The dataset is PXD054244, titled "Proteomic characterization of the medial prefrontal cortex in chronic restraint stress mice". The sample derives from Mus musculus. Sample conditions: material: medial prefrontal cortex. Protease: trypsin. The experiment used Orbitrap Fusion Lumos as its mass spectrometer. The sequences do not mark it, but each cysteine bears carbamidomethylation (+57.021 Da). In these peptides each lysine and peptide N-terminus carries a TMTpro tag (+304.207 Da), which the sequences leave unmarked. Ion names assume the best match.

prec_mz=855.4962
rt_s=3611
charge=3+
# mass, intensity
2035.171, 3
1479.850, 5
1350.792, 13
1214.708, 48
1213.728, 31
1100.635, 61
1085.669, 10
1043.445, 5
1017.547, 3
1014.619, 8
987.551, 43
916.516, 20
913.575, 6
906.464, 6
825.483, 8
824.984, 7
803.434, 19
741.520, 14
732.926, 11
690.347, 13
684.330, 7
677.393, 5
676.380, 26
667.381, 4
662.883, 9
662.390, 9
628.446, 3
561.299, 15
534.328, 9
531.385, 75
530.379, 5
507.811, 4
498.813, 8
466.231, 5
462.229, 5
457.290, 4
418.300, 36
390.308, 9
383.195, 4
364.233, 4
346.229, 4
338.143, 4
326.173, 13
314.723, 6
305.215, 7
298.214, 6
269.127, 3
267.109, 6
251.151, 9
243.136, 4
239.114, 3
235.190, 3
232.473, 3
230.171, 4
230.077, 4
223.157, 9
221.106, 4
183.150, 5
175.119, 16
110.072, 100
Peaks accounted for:
y1: 175.12
y4: 462.23
y5: 561.30
y6: 690.35
y7: 803.43
y8: 916.52
y9: 987.55
y10: 1100.64
y11: 1213.73
y12: 1350.79
y19²⁺: 1017.55
b1: 418.30
b2: 531.39
b3: 628.45
b4: 741.52
b6: 913.58
b7: 1014.62
b8: 1085.67
b9: 1214.71
b10²⁺: 676.38
b11²⁺: 732.93
b13²⁺: 824.98
b10-H2O²⁺: 667.38
a1: 390.31
internal HL-CO: 223.16
internal EH-CO: 239.11
internal LE: 243.14
internal HL: 251.15
internal EH: 267.11
internal LLA: 298.21
internal PLD: 326.17
internal HLL: 364.23
internal PLDG: 383.20
immonium H: 110.07
intact tag: 305.22
b13²⁺ iso1: 825.48
Suggested sequence: ILPLDGTAEHLLALLEVGTER
Est. probability: 0.99
Precursor mass error: +4.7 ppm
Matched intensity: 85%
Source protein: Kinase non-catalytic C-lobe domain-containing protein 1 (Kndc1, Q0KK55)
Residues: 1346-1366
Neutral mass: 2563.467 Da
Residues whose order the peaks leave open: D5-G6, G18-E20